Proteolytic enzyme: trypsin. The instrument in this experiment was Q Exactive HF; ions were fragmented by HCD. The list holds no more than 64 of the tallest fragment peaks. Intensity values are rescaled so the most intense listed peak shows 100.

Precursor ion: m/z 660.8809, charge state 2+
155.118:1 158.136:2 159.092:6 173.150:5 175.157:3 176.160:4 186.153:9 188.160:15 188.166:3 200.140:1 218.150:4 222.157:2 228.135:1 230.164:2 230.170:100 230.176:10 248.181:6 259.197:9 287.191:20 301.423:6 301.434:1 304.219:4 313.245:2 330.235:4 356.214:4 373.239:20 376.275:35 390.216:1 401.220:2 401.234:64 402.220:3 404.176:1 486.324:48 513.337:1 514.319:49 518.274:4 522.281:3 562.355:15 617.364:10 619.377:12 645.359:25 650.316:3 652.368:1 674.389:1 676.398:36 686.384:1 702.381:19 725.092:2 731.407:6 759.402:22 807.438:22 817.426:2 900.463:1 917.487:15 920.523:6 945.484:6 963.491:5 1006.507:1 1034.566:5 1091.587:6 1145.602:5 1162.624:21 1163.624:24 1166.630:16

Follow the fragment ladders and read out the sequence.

The precursor ion at m/z 660.8809 carries charge 2+, so its neutral mass is 1319.747 Da.

y series (read from the C-terminus; start 19.018, water plus a proton):
y1 376.275: +357.257 = K(+229.16)
y2 562.355: +186.080 = W
y3 619.377: +57.022 = G
y4 676.398: +57.021 = G
y5 807.438: +131.040 = M
y6 920.523: +113.085 = L/I
y7 1034.566: +114.043 = N
The whole peptide (MH+) lies 286.19 above the last y ion, matching G with the terminal +229.16

b series | from N-terminus | start H+ (1.007):
b1 287.191: +286.184 = G with the terminal +229.16
b2 401.234: +114.043 = N
b3 514.319: +113.085 = L/I
b4 645.359: +131.040 = M
b5 702.381: +57.022 = G
b6 759.402: +57.021 = G
b7 945.484: +186.082 = W
Delta (MH+ - H2O - last b): 357.26 = K(+229.16)

The match is the peptide [TMT6plex]-GNLMGGWK[TMT6plex]. Its calculated mass is 1319.743 Da. The steps do not tell L from I, so the letters chosen there are not shown by the ladders.

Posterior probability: 99%
Peaks accounted for: 159.09: imm(W) | 200.14: internal-NL-CO | 228.14: internal-NL | 230.17: whole tag | 259.20: a1 | 287.19: b1 | 373.24: a2 | 376.28: y1 | 401.23: b2 | 486.32: a3 | 514.32: b3 | 562.36: y2 | 617.36: a4 | 619.38: y3 | 645.36: b4 | 652.37: prec-NH3++ | 674.39: a5 | 676.40: y4 | 702.38: b5 | 731.41: a6 | 759.40: b6 | 807.44: y5 | 917.49: a7 | 920.52: y6 | 945.48: b7 | 1034.57: y7